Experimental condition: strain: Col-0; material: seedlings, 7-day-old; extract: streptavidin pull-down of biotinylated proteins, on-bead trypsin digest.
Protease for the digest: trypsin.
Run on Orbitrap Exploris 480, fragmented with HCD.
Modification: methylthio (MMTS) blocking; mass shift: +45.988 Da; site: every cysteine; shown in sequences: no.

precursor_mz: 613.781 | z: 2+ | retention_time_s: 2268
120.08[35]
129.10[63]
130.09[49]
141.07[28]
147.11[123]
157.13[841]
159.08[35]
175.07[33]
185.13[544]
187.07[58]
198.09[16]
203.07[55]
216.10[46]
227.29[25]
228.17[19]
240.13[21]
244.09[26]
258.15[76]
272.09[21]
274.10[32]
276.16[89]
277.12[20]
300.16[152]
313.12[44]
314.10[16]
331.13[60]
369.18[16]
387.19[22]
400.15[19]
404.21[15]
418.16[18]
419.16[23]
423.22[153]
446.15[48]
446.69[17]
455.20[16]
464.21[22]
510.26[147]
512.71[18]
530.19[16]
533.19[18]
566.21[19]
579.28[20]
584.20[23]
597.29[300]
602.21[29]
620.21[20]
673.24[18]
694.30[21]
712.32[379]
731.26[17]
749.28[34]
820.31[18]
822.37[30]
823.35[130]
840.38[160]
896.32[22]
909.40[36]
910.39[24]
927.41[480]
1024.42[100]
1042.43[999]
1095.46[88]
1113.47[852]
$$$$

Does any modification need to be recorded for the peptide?
No.

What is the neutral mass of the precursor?
1225.547 Da [(m/z − 1.00728) × 2].

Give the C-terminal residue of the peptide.
That is lysine (K).

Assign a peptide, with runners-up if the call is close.
IADSQDSSFEK (0.99)

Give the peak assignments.
m/z 120.08: F immonium
m/z 129.10: y1-H2O
m/z 130.09: y1-NH3
m/z 147.11: y1
m/z 157.13: a2
m/z 159.08: internal-AD-CO
m/z 175.07: internal-SS
m/z 185.13: b2
m/z 187.07: internal-AD
m/z 198.09: internal-SQ-H2O
m/z 203.07: internal-DS
m/z 216.10: internal-SQ
m/z 244.09: internal-QD
m/z 258.15: y2-H2O
m/z 274.10: internal-ADS
m/z 276.16: y2
m/z 277.12: internal-FE
m/z 300.16: b3
m/z 313.12: internal-DSQ-H2O
m/z 331.13: internal-DSQ
m/z 369.18: b4-H2O
m/z 387.19: b4
m/z 418.16: internal-SQDS
m/z 423.22: y3
m/z 446.15: internal-DSQD
m/z 455.20: y8-H2O^2
m/z 464.21: y8^2
m/z 510.26: y4
m/z 512.71: y9-H2O^2
m/z 579.28: y5-H2O
m/z 597.29: y5
m/z 694.30: y6-H2O
m/z 712.32: y6
m/z 822.37: y7-H2O
m/z 823.35: y7-NH3
m/z 840.38: y7
m/z 909.40: y8-H2O
m/z 910.39: y8-NH3
m/z 927.41: y8
m/z 1024.42: y9-H2O
m/z 1042.43: y9
m/z 1095.46: y10-H2O
m/z 1113.47: y10

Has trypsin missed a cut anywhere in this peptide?
Zero.

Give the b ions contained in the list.
b2, b3 and b4.